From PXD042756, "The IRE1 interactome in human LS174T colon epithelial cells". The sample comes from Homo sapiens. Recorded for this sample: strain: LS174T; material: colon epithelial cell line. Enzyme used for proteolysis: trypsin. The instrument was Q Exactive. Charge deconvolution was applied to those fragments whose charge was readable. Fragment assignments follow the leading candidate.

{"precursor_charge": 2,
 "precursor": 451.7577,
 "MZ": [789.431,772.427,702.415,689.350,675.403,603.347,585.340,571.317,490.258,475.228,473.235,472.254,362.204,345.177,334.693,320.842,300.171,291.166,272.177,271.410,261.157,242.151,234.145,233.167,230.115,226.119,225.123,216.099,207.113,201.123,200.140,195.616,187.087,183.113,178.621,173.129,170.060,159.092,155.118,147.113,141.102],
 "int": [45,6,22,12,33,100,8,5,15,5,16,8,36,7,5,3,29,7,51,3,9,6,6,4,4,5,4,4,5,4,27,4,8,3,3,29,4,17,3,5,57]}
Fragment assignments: 147.11 = y1+ +K; 261.16 = y2+ +N; 362.20 = y3+ +T; 490.26 = y4+ +Q; 603.35 = y5+ +L; 789.43 = y6+ +W; 300.17 = b2+ +LW; 345.18 = y3-NH3+; 472.25 = y4-H2O+; 473.24 = y4-NH3+; 585.34 = y5-H2O+; 272.18 = a2+; 216.10 = internal-TN; 230.12 = internal-QT; 242.15 = internal-LQ; 159.09 = immonium W
Best candidate: LWLQTNK (confidence 99%)
Modifications: none; Theoretical neutral mass: 901.5022 Da; Precursor mass error: -1.4 ppm; Share of listed intensity explained: 57%; Bonds covered: 6 of 6; Source protein: F-actin-capping protein subunit beta (CAPZB, P47756); Residues: 175-181; Taxon: Homo sapiens; Neutral mass: 901.501 Da; Peptide ends: one end was not made by the enzyme